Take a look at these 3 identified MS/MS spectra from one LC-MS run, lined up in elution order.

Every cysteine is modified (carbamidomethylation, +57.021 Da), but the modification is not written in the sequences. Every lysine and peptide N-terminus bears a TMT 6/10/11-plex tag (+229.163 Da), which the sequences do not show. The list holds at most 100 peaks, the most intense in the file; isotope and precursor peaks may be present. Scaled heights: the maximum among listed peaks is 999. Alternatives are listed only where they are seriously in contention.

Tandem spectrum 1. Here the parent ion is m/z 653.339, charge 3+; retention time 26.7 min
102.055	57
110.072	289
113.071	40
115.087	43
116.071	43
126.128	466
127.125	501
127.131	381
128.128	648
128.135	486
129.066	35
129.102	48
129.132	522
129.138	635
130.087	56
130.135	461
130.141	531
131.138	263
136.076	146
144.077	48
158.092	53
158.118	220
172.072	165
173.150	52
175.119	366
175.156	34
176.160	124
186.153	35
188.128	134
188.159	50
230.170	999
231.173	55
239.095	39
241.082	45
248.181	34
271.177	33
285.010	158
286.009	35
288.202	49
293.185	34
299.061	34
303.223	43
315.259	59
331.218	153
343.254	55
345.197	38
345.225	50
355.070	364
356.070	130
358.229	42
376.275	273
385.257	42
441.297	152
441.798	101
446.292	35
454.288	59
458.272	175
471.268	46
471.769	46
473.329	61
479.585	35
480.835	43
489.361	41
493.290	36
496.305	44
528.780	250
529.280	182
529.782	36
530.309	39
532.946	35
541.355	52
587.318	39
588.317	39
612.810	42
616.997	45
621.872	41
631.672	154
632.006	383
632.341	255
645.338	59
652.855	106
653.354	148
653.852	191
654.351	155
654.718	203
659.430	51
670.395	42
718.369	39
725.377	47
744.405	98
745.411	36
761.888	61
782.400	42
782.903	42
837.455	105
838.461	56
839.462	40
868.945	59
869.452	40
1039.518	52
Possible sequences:
* TPLERDDLHESM[Oxidation]LR picked at isotope +1 (99%)
Backbone bonds with an ion: 9 of 13; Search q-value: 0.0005
Identified fragments: y1 175.12 | y2 288.20 | b1 331.22 | b3 541.36 | b4 670.40 | b6(2+) 471.27 | b7(2+) 528.78 | b10(2+) 718.37 | b11(2+) 761.89 | y1-NH3 158.09 | y2-NH3 271.18 | y4-CH4SO 458.27 | y5-CH4SO 587.32 | y7-CH4SO 837.46 | b7-NH3 1039.52 | b9-NH3(2+) 645.34 | a1 303.22 | precursor-CH4SO(3+) 631.67 | immonium E 102.06 | immonium H 110.07 | intact tag 230.17 | reporter ion 126.13 | reporter ion 127.13 | reporter ion 127.13 | reporter ion 128.13 | reporter ion 128.14 | reporter ion 129.13 | reporter ion 129.14 | reporter ion 130.14 | reporter ion 130.14 | reporter ion 131.14 | intact tag isotope 231.17 | b6(2+) isotope 471.77 | b7(2+) isotope 529.28 | b7(2+) 2nd isotope 529.78 | y5-CH4SO isotope 588.32 | precursor-CH4SO(3+) isotope 632.01 | precursor-CH4SO(3+) 2nd isotope 632.34 | y7-CH4SO isotope 838.46 | y7-CH4SO 2nd isotope 839.46

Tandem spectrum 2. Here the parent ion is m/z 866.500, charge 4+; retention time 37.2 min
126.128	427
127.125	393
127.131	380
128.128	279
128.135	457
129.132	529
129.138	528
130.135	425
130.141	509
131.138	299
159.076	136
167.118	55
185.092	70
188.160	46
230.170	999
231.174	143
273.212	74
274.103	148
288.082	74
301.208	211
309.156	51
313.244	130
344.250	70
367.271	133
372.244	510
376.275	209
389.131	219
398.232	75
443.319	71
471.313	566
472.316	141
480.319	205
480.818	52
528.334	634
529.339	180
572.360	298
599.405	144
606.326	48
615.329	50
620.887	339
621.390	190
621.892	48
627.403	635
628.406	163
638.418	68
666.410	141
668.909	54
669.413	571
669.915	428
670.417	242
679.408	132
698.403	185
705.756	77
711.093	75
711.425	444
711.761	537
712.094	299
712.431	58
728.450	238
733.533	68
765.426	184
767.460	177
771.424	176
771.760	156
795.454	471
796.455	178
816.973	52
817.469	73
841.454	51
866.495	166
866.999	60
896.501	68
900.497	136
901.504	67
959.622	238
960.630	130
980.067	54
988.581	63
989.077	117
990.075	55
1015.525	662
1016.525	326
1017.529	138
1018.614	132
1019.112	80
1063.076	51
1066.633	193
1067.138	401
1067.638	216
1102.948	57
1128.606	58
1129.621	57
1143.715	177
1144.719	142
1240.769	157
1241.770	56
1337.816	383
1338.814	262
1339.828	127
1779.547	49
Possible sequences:
* AAVGVTGN[Deamidated]DITTPPNKEPPPSPEKK picked at isotope +1 (90%)
Backbone bonds with an ion: 16 of 24
Identified fragments: y1 376.28 | y2 733.53 | y2(2+) 367.27 | y4 959.62 | y4(2+) 480.32 | y6 1143.72 | y6(2+) 572.36 | y7 1240.77 | y7(2+) 620.89 | y8 1337.82 | y8(2+) 669.41 | y13(2+) 1066.63 | y13(3+) 711.43 | b1 301.21 | b2 372.24 | b3 471.31 | b4 528.33 | b5 627.40 | b6 728.45 | b8 900.50 | b9 1015.53 | b10 1128.61 | b17(2+) 1063.08 | b7-H2O 767.46 | a1 273.21 | a2 344.25 | a3 443.32 | a5 599.41 | internal-TG 159.08 | internal-PS 185.09 | internal-TGN[Deamidated] 274.10 | internal-GN[Deamidated]D 288.08 | internal-PPN 309.16 | internal-TGN[Deamidated]D 389.13 | internal-PPNK 666.41 | internal-PNKE 698.40 | internal-PPNKE 795.45 | intact tag 230.17 | reporter ion 126.13 | reporter ion 127.13 | reporter ion 127.13 | reporter ion 128.13 | reporter ion 128.14 | reporter ion 129.13 | reporter ion 129.14 | reporter ion 130.14 | reporter ion 130.14 | reporter ion 131.14 | intact tag isotope 231.17 | b3 isotope 472.32 | y4(2+) isotope 480.82 | b4 isotope 529.34 | y7(2+) isotope 621.39 | y7(2+) 2nd isotope 621.89 | b5 isotope 628.41 | y8(2+) isotope 669.92 | y8(2+) 2nd isotope 670.42 | y13(3+) isotope 711.76 | y13(3+) 2nd isotope 712.09 | y13(3+) 3rd isotope 712.43 | internal-PPNKE isotope 796.46 | b8 isotope 901.50 | y4 isotope 960.63 | b9 isotope 1016.53 | b9 2nd isotope 1017.53 | y13(2+) isotope 1067.14 | y13(2+) 2nd isotope 1067.64 | y6 isotope 1144.72 | y7 isotope 1241.77 | y8 isotope 1338.81 | y8 2nd isotope 1339.83

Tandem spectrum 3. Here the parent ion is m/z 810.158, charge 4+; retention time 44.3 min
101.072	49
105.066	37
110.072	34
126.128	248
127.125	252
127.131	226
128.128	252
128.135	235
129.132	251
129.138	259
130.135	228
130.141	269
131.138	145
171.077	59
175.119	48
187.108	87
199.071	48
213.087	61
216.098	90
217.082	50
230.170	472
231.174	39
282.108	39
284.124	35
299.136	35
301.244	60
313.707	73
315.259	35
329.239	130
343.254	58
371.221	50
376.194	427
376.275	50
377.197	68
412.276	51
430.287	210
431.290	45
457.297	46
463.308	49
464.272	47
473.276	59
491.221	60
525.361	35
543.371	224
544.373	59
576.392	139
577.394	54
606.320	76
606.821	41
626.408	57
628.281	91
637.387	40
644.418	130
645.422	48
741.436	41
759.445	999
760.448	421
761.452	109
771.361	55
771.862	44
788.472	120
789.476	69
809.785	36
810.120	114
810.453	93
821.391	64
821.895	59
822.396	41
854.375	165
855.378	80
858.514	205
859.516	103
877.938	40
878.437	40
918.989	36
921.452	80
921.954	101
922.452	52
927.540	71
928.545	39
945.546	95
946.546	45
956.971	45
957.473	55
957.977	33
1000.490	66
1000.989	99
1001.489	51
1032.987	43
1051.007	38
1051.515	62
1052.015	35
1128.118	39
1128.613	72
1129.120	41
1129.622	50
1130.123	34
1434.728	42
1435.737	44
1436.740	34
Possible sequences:
* VTLTDVSQTSASLM[Oxidation]W[Dioxidation]EKPEHDGGSR (85%)
Backbone bonds with an ion: 13 of 24; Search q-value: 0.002
Identified fragments: y1 175.12 | y4 376.19 | y5 491.22 | y6 628.28 | y8 854.38 | y9(2+) 606.32 | b1 329.24 | b2 430.29 | b3 543.37 | b4 644.42 | b5 759.45 | b6 858.51 | b7 945.55 | y11-NH3(2+) 771.36 | b2-H2O 412.28 | b3-H2O 525.36 | b4-H2O 626.41 | b5-H2O 741.44 | b7-H2O 927.54 | a1 301.24 | internal-VS 187.11 | internal-TD-H2O 199.07 | internal-SQ 216.10 | internal-TD 217.08 | immonium Q 101.07 | immonium H 110.07 | intact tag 230.17 | reporter ion 126.13 | reporter ion 127.13 | reporter ion 127.13 | reporter ion 128.13 | reporter ion 128.14 | reporter ion 129.13 | reporter ion 129.14 | reporter ion 130.14 | reporter ion 130.14 | reporter ion 131.14 | intact tag isotope 231.17 | y4 isotope 377.20 | b2 isotope 431.29 | b3 isotope 544.37 | y9(2+) isotope 606.82 | b4 isotope 645.42 | b5 isotope 760.45 | b5 2nd isotope 761.45 | y11-NH3(2+) isotope 771.86 | y8 isotope 855.38 | b6 isotope 859.52 | b7-H2O isotope 928.55 | b7 isotope 946.55

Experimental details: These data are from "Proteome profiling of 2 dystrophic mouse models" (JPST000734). Species of origin: Mus musculus. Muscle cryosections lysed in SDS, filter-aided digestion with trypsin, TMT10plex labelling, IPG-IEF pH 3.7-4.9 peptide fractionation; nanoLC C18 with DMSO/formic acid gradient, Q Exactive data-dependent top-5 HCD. The sample: strain: C57BL/6 background; material: tibialis anterior muscle; health: mixed: healthy and Duchenne muscular dystrophy models; multiplexed genotypes: wild type, mdx, mdx52 (3 mice each); fraction: IEF fraction 67. Proteins were subjected to digestion with trypsin. Instrument used: Q Exactive. Fragmentation used: HCD.